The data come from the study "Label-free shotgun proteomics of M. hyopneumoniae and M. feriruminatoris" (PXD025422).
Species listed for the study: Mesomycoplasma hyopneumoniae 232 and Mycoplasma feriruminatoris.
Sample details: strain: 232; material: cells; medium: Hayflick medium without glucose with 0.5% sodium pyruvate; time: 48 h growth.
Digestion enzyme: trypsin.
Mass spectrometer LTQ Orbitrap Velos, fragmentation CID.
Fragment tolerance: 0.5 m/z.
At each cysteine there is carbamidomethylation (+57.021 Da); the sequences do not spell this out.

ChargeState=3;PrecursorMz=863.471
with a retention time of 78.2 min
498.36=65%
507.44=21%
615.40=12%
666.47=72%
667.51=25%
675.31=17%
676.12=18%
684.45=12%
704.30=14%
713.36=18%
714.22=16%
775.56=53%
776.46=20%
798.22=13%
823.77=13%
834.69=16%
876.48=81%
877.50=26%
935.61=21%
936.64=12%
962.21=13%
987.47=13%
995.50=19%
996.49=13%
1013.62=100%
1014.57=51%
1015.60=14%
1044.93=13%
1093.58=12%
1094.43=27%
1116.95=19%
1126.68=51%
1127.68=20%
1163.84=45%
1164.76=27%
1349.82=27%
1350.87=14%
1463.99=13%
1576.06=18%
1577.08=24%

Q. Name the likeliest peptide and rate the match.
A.
- LSRPLVPATIDGEIIHTCLVNNR 99%

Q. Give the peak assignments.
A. 507.44: y8^2, 615.40: y5, 666.47: b6, 667.51: b6 iso1, 713.36: y12^2, 775.56: y6, 776.46: y6 iso1, 834.69: b8, 876.48: y7, 877.50: y7 iso1, 935.61: b9, 936.64: b9 iso1, 962.21: y17^2, 987.47: b18^2, 995.50: y8-18, 996.49: y8-18 iso1, 1013.62: y8, 1014.57: y8 iso1, 1093.58: b20^2, 1116.95: y20^2, 1126.68: y9, 1127.68: y9 iso1, 1163.84: b11, 1164.76: b11 iso1, 1349.82: b13, 1350.87: b13 iso1, 1576.06: b15

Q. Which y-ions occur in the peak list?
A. y5, y6, y7, y8, y9, y12, y17 and y20.